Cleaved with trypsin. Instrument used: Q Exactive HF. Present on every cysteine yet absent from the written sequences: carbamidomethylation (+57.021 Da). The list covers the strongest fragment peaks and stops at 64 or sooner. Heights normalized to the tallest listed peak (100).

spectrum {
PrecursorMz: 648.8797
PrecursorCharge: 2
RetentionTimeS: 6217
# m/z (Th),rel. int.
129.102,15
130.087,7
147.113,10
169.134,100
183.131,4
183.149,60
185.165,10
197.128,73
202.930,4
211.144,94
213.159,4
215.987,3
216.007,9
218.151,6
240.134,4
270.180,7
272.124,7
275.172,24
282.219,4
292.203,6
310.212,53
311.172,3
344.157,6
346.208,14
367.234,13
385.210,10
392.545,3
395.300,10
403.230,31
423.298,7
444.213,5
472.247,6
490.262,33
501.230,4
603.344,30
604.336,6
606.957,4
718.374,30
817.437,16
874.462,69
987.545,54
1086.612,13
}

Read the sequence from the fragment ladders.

In neutral form, the 2+ precursor at m/z 648.8797 has a mass of 1295.745 Da.

y series from the C-terminal end, starting value H2O + H+ (19.018):
y1 147.113: +128.095 = K
y2 218.151: +71.038 = A
y3 275.172: +57.021 = G
y4 346.208: +71.036 = A
y5 403.230: +57.022 = G
y6 490.262: +87.032 = S
y7 603.344: +113.082 = L/I
y8 718.374: +115.030 = D
y9 817.437: +99.063 = V
y10 874.462: +57.025 = G
y11 987.545: +113.083 = L/I
y12 1086.612: +99.067 = V
What remains between the final y ion and the whole peptide (MH+)? 210.14 = maybe L/I + P; order not shown

Here is the b series, read from the N-terminus and starting from a proton (1.007):
b2 211.144: +210.137 = maybe L/I + P; order not shown
b3 310.212: +99.068 = V
b4 423.298: +113.086 = L/I

Together the steps give [210.137 Da]VLGVDLSGAGAK, with each open stretch written as its mass. Each L may be isoleucine.

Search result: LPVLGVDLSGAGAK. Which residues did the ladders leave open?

- LP: calculated 210.137, observed 210.137
Total: 1295.745 Da calculated, 1295.745 Da from the precursor.

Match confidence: confident, 99%
Peak assignments: y1 at 147.113; y2 at 218.151; y3 at 275.172; y4 at 346.208; y5 at 403.230; y6 at 490.262; y7 at 603.344; y8 at 718.374; y9 at 817.437; y10 at 874.462; y11 at 987.545; y12 at 1086.612; b2 at 211.144; b3 at 310.212; b4 at 423.298; y1-H2O at 129.102; y1-NH3 at 130.087; y6-H2O at 472.247; b3-H2O at 292.203; a2 at 183.149; a3 at 282.219; a4 at 395.300; internal PV-CO at 169.134; internal VL-CO at 185.165; internal PV at 197.128; internal VL at 213.159; internal VLG at 270.180; internal GVD at 272.124; internal PVLG at 367.234; internal LGVD at 385.210